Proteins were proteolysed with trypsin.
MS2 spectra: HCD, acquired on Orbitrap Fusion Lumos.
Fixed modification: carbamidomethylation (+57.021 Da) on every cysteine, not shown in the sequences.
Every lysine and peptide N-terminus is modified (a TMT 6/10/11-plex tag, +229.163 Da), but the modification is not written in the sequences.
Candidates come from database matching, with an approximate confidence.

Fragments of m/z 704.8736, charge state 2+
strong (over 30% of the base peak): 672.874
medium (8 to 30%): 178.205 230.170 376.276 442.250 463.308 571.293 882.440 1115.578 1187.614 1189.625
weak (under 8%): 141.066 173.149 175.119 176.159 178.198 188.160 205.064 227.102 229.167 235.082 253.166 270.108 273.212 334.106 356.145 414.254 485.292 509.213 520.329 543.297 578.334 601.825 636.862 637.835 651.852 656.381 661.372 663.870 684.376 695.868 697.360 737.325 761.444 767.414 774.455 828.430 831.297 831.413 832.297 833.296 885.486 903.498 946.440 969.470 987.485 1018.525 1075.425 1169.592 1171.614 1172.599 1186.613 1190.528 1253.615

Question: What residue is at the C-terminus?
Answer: Lysine [K].

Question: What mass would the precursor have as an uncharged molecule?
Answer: 1407.733 Da, i.e. (m/z − 1.00728) × 2.

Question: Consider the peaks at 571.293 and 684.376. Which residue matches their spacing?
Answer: Observed 113.083, residue mass 113.084, matched to leucine or isoleucine (L/I).

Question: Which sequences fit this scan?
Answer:
1. PDELM(+15.99)DSK (strong)
2. PEDLM(+15.99)DSK (very weak)
More than one sequence is compatible with the scan.

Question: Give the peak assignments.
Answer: prec-CH4SO++ = 672.874; intact tag = 230.170; y2+ = 463.308; b6-CH4SO+ = 882.440; b2+ = 442.250; y1+ = 376.276; b3+ = 571.293; y4-CH4SO+ = 661.372; y6-CH4SO+ = 903.498; a4+ = 656.381; b4+ = 684.376; y3+ = 578.334; prec-H2O++ = 695.868; a3+ = 543.297; y5-CH4SO+ = 774.455; b5-CH4SO+ = 767.414; y7-CH4SO+ = 1018.525; a2+ = 414.254; b6+ = 946.440; b7-CH4SO+ = 969.470; b5+ = 831.413